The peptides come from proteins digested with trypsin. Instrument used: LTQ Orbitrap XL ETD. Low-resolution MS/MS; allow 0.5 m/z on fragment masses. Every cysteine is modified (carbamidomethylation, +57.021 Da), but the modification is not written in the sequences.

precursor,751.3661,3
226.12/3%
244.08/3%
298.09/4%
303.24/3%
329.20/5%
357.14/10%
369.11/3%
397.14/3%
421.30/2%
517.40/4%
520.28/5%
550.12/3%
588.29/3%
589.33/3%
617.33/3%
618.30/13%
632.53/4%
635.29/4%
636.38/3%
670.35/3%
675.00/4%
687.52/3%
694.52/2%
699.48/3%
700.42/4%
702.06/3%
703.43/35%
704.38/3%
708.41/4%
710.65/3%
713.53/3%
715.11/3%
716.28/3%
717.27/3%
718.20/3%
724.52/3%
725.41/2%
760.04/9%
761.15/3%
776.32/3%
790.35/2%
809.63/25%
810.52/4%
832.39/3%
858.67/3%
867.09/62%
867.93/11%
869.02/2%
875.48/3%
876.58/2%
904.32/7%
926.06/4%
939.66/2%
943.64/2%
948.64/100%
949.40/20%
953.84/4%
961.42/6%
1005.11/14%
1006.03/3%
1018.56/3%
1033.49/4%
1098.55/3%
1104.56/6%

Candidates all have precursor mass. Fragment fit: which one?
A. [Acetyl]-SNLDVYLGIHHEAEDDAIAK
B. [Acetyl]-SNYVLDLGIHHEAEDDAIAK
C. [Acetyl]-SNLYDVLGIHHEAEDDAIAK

[Acetyl]-SNLYDVLGIHHEAEDDAIAK, listed as C. b and y ions that find a matching peak: 20 for A, 18 for B and 24 for C.

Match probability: 99%
Explained peaks:
- b2-H2O, 226.12
- b2, 244.08
- a3, 329.20
- b3, 357.14
- y5, 517.40
- b4, 520.28
- y11²⁺ or b5-NH3, 618.30
- b5, 635.29
- y12²⁺, 675.00
- y13²⁺, 703.43
- y14²⁺, 760.04
- y15²⁺, 809.63
- y8, 832.39
- y16²⁺, 867.09
- b8, 904.32
- b16²⁺, 926.06
- y17²⁺, 948.64
- y18²⁺, 1005.11
- y10, 1098.55